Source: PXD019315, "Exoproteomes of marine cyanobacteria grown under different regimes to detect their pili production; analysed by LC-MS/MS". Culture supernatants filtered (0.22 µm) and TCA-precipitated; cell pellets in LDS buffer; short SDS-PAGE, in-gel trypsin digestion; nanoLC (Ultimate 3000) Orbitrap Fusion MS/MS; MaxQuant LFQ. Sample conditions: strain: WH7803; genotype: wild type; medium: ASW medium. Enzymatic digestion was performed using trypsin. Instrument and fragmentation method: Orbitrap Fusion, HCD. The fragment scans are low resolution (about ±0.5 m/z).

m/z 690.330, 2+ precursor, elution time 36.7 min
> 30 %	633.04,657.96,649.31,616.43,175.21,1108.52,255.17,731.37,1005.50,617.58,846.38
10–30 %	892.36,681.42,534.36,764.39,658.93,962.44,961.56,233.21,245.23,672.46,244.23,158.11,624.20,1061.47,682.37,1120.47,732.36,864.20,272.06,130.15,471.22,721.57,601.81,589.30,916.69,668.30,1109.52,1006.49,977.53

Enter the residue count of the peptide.
12 residues.

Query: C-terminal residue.
That is arginine (R).

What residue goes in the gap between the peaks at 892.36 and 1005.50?
The gap amounts to 113.14; the matching residue is leucine or isoleucine (L/I) at residue mass 113.08.

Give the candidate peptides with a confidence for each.
DRFDDDGALISR
Probability correct: 99%
Also possible: none

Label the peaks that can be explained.
158.11: y1-NH3, 175.21: y1, 244.23: a2 or y2-H2O, 245.23: y2-NH3, 255.17: b2-NH3, 272.06: b2, 471.22: y4-NH3, 534.36: b4, 616.43: y6, 633.04: y11 2+, 649.31: b5, 681.42: precursor-H2O 2+, 731.37: y7, 732.36: y7 iso1, 764.39: b6, 846.38: y8, 892.36: b8, 961.56: y9, 977.53: a9, 1005.50: b9, 1006.49: b9 iso1, 1108.52: y10, 1109.52: y10 iso1